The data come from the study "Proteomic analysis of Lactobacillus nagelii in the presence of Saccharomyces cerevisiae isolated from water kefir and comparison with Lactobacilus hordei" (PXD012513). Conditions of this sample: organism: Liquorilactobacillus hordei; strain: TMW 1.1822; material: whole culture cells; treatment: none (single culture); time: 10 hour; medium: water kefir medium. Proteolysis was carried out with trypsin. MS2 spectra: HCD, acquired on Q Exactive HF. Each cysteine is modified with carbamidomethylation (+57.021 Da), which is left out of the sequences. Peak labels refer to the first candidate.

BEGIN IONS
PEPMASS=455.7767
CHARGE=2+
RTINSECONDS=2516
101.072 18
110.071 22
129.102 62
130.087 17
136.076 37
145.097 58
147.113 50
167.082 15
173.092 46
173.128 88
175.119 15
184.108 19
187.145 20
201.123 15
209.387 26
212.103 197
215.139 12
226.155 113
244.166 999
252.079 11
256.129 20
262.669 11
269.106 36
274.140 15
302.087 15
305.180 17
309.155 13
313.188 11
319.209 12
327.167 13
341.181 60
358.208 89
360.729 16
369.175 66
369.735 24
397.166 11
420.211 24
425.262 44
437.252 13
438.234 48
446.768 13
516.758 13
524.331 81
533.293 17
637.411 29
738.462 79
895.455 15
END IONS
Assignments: y1 +R 175.119, y3 +HL 425.262, y4 +V 524.331, y4^2 262.669, y5 +I 637.411, y5^2 319.209, y6 +T 738.462, y6^2 369.735, b2 +TA 173.092, b3 +T 274.140, y6-H2O^2 360.729, b3-H2O 256.129, a2 145.097, prec-H2O^2 446.768, immonium H 110.071
Best candidate: TATIVHLR
Posterior probability: 0.99
Modified residues: none; Molecular formula: C40H71N13O11; Matched intensity: 18%; Backbone bonds with an ion: 5 of 7; Protein match: N-acetyldiaminopimelate deacetylase (BSQ49_08345, A0A3Q8CYX0); Residues: 51-58; Observed mass: 909.539 Da; Order not fixed by the main ion series: T1-A2, H6-L7